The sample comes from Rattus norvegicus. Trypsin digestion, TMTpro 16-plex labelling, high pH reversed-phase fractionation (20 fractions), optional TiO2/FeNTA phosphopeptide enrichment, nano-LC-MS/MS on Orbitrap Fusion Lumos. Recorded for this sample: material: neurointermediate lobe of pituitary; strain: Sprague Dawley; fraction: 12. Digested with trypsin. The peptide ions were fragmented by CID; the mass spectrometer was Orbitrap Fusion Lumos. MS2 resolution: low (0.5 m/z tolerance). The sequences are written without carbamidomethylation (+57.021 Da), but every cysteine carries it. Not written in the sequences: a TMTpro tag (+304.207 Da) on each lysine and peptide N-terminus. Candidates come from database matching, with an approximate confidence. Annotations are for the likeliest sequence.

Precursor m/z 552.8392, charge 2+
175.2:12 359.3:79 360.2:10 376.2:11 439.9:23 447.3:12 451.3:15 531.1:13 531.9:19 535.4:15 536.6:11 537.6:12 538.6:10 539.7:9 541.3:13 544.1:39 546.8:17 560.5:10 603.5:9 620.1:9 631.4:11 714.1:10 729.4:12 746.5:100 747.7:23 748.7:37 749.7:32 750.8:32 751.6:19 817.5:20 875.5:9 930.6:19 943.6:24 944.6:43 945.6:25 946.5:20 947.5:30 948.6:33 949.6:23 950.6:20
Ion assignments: y1 = 175.2 | y3 = 359.3 | y3 isotope = 360.2 | b1 = 376.2 | b2 = 447.3 | p-H2O^2+ = 544.1 | b3 = 560.5 | b4 = 631.4 | y7 = 729.4 | b5 = 746.5 | b6 = 817.5 | b7 = 930.6
Interpretation: AALADALR, 98%
Precursor mass error: +1.4 ppm | Intensity explained: 38% | Backbone bonds with an ion: 7 of 7 | Organism: Rattus norvegicus | Stretches of unproven order: none